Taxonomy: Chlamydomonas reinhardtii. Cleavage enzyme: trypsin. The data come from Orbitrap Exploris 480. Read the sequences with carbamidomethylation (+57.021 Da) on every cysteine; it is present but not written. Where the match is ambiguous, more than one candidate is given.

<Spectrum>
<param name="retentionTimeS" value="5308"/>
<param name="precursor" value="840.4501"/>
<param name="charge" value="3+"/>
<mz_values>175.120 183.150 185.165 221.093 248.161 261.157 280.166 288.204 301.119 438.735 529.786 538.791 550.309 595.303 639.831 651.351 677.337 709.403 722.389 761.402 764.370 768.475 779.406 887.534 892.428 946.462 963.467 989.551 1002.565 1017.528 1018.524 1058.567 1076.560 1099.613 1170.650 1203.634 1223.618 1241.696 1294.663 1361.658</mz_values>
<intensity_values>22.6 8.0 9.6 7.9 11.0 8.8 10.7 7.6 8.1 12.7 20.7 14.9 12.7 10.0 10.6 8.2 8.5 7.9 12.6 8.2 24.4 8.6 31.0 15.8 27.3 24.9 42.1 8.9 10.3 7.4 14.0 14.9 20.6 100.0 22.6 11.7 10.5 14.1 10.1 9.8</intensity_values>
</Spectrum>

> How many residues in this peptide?
The peptide has 25 residues.

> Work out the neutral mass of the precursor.
Computed: 2518.328 Da. Method: (m/z − 1.00728) × 3.

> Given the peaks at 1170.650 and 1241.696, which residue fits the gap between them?
The interval measures 71.046 and matches alanine (A), residue mass 71.037.

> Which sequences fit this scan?
HTVALEAGPLSMAAAPDSTQALVLR
Probability: 0.99

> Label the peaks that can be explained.
175.12 [y1], 288.20 [y2], 887.53 [y8], 1002.57 [y9], 1099.61 [y10], 550.31 [y10++], 1170.65 [y11], 1241.70 [y12], 651.35 [b6], 722.39 [b7], 779.41 [b8], 438.74 [b9++], 989.55 [b10], 538.79 [b11++], 639.83 [b13++], 761.40 [b8-H2O], 1058.57 [b11-H2O], 529.79 [b11-H2O++], 595.30 [b12-H2O++]

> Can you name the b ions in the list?
b6, b7, b8, b9, b10, b11 and b13.